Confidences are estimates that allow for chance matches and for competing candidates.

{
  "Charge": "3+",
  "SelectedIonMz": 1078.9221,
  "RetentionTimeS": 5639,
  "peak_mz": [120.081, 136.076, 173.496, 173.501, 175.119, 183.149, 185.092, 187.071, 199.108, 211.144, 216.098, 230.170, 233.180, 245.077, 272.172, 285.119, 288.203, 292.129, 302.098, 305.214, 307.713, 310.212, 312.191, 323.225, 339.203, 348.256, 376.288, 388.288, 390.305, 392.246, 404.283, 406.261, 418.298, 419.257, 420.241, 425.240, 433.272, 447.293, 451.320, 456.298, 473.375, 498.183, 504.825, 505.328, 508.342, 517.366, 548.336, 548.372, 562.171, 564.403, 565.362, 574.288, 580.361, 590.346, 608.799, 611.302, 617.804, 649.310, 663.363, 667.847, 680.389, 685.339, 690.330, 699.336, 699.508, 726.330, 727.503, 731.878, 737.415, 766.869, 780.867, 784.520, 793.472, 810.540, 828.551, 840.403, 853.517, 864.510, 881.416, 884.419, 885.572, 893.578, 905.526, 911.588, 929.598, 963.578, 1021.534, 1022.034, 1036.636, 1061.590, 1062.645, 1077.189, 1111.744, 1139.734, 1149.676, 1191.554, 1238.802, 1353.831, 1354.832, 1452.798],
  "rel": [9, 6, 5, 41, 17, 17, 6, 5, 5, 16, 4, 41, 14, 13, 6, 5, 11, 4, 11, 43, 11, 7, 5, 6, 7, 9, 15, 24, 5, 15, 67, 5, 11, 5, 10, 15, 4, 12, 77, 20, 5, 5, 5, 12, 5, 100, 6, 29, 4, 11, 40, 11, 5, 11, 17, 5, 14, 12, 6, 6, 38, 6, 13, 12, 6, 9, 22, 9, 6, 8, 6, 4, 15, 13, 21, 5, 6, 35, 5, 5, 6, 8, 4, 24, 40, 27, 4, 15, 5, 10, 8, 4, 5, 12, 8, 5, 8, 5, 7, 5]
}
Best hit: [TMTpro]-VLPLTTPLVDGEDESSGASVVAIDNK[TMTpro] [high]
Modified residues: a TMTpro tag on the N-terminus and a TMTpro tag on K26
Elemental formula: C129[13C]14H238N30[15N]4O49
Mass error: -2.6 ppm
Share of listed intensity explained: 55%
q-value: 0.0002
Protein match: TSC22 domain family protein 1 (Tsc22d1, P62501)
Protein positions: 935-960
Organism: Rattus norvegicus
Neutral mass: 3233.744 Da
Annotated peaks: 517.366 b2+; 451.320 y1+; 404.283 b1+; 305.214 tag ion; 929.598 b6+; 565.362 y2+; 680.389 y3+; 864.510 y5+; 963.578 y6+; 911.588 b6-H2O+; 727.503 b4+; 828.551 b5+; 183.149 internal LP-CO; 211.144 internal LP; 376.288 a1+; 793.472 y4+; 425.240 internal PLVD; 810.540 b5-H2O+; 245.077 internal ED; 1139.734 b8+; 302.098 internal DGE; 1238.802 b9+; 1062.645 y7+; 1149.676 y8+; 310.212 internal PLV; 1354.832 b10+ isotope; 699.508 a4+; 548.336 y2-NH3+; 663.363 y3-NH3+; 611.302 internal PLVDGE; 312.191 internal PLT; 1353.831 b10+; 1111.744 a8+; 187.071 internal GE; 199.108 internal TP; 216.098 internal SGA

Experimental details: The sample was sourced from Rattus norvegicus. Conditions of this sample: material: whole brain. The enzyme used for digestion was trypsin. Acquisition details: instrument Orbitrap Fusion, fragmentation HCD.